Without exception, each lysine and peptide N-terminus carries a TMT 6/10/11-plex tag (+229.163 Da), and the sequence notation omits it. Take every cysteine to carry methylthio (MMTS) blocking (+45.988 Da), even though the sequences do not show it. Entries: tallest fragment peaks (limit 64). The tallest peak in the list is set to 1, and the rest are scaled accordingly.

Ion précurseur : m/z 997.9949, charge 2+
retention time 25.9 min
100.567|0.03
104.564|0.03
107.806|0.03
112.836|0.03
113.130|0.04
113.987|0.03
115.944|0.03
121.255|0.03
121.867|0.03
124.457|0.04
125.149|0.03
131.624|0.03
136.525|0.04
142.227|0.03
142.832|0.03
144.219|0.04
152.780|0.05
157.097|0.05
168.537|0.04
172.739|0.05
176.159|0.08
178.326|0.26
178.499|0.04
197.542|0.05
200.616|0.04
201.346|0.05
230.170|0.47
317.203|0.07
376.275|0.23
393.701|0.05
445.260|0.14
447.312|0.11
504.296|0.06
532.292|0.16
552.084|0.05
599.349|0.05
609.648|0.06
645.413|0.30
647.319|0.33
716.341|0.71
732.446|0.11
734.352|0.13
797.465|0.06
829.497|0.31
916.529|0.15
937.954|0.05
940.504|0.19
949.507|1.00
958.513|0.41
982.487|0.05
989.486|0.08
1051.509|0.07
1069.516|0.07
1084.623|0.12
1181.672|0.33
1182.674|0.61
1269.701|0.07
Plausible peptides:
#1 SQSDS(ph)PPASPSPTAK: confident
Mods: phosphorylation on S5; Molecular formula: C76[13C]8H138N19[15N]2O32P; Monoisotopic mass: 1993.9763 Da; Matched intensity: 47%; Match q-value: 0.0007; Source protein: Protein phosphatase 1, regulatory subunit 12B (Ppp1r12b, A0A571BGD8); Protein positions: 17-31; Order taken from the database: P7-A8, P12-T13
Ions assigned: whole tag = 230.170, b1 = 317.203, y1 = 376.275, b2 = 445.260, y2 = 447.312, a3 = 504.296, b3 = 532.292, y4 = 645.413, b4 = 647.319, b5-H3PO4 = 716.341, y5 = 732.446, y6 = 829.497, y7 = 916.529, precursor-NH3++ = 989.486, y9 = 1084.623, y10 = 1181.672

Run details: Species of origin: Mus musculus. Recorded for this sample: strain: C57BL/6J; material: quadriceps muscle; extract: TiO2 phosphopeptide enrichment (acetyl-lysine flow-through); sex: female; mixed groups: young, aged, aged + Corylin, pooled reference. The peptides come from proteins digested with trypsin. The spectra were recorded on Orbitrap Fusion Lumos.